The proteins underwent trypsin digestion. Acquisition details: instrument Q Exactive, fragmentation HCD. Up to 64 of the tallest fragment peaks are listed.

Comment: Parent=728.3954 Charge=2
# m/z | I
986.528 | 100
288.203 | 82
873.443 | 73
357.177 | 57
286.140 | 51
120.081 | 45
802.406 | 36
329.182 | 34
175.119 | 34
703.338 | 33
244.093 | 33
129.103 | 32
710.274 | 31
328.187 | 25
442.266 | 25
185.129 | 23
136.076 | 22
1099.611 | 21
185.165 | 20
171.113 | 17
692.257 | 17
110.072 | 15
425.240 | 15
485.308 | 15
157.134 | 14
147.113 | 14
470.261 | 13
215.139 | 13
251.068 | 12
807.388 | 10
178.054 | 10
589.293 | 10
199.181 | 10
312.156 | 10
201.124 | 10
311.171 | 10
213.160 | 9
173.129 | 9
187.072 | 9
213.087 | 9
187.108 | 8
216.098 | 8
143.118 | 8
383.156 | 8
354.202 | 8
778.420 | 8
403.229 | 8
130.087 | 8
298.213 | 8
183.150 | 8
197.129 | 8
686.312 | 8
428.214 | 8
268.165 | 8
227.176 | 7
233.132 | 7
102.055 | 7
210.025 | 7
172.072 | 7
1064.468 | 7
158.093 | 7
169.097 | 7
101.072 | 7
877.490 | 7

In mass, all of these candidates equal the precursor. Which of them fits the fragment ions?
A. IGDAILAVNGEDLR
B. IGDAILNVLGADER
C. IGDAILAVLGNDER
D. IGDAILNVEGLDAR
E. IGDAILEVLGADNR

IGDAILAVNGEDLR (A). The b and y ion matches total 13 for A, 8 for B, 10 for C, 8 for D and 8 for E.

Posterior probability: 99%
Ions assigned: {"986.528": "y9", "288.203": "y2", "873.443": "y8", "357.177": "b4", "286.140": "b3", "802.406": "y7", "329.182": "a4", "175.119": "y1", "703.338": "y6", "244.093": "GDA internal", "442.266": "a5", "185.129": "AI internal", "1099.611": "y10", "171.113": "b2", "157.134": "AI-CO internal", "470.261": "b5", "589.293": "y5", "199.181": "IL-CO internal", "187.072": "DA internal", "143.118": "a2", "403.229": "y3", "298.213": "AIL internal", "686.312": "y6-NH3", "227.176": "IL internal", "102.055": "imm. E", "172.072": "NG internal", "158.093": "y1-NH3"}